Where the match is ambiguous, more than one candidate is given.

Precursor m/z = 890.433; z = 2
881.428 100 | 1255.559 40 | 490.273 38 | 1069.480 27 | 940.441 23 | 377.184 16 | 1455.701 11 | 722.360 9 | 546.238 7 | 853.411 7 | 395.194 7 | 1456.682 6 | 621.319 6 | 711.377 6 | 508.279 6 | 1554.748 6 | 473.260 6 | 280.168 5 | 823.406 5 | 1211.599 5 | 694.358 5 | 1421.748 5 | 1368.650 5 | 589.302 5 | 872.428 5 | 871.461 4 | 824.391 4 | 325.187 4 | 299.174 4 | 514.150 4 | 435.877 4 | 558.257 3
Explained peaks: 881.428 p-H2O 2+; 1255.559 y10; 490.273 y4; 1069.480 y9; 940.441 y8; 1455.701 y12; 722.360 y6; 853.411 y7; 395.194 b4-NH3; 621.319 y5; 711.377 b6; 508.279 b5-NH3; 1554.748 y13; 473.260 y4-NH3; 823.406 b7-NH3; 694.358 b6-NH3; 1368.650 y11; 325.187 b3
Sequences that fit:
  QPVSLWESMTMPFAR (confidence 98%)
Modified residues: none | Molecular formula: C80H122N20O22S2 | Calculated mass: 1778.8484 Da | Explained intensity: 80% | Observed mass: 1778.851 Da | Residues the ladder does not order: Q1-P2, P12-R15

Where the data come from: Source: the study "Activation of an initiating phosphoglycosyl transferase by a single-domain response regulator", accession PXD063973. Sample origin: Myxococcus xanthus DK 1622. The sample: strain: DK1622 background; material: cells. The protease used was trypsin. Instrument: Orbitrap Exploris 480 (fragmentation by HCD).